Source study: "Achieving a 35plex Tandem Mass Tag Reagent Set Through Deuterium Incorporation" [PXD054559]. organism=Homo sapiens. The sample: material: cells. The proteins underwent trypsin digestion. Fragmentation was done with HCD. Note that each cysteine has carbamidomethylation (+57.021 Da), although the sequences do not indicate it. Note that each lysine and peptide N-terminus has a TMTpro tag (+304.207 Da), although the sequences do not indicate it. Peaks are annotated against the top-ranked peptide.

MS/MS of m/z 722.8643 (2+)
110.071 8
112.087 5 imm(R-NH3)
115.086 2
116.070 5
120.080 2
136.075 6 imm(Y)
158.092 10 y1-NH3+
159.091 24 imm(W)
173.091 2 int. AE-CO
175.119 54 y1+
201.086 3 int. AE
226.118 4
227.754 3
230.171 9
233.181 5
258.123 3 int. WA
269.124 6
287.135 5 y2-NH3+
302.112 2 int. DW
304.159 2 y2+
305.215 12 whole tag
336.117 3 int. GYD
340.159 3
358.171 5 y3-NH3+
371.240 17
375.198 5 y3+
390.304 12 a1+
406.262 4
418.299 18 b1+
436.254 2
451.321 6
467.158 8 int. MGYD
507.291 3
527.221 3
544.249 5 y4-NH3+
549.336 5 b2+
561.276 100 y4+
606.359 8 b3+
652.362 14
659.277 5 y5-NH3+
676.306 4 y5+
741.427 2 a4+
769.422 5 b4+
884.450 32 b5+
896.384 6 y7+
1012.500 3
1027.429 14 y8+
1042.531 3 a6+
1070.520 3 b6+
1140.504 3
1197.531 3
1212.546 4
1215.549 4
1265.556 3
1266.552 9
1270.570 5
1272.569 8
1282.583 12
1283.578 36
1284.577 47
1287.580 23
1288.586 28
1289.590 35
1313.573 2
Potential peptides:
#1 IMGYDWAER 0.99
Mods: only the fixed ones; Intensity explained: 54%; Source protein: Probable arginine--tRNA ligase, mitochondrial (RARS2, Q5T160); Order not shown by the fragments: none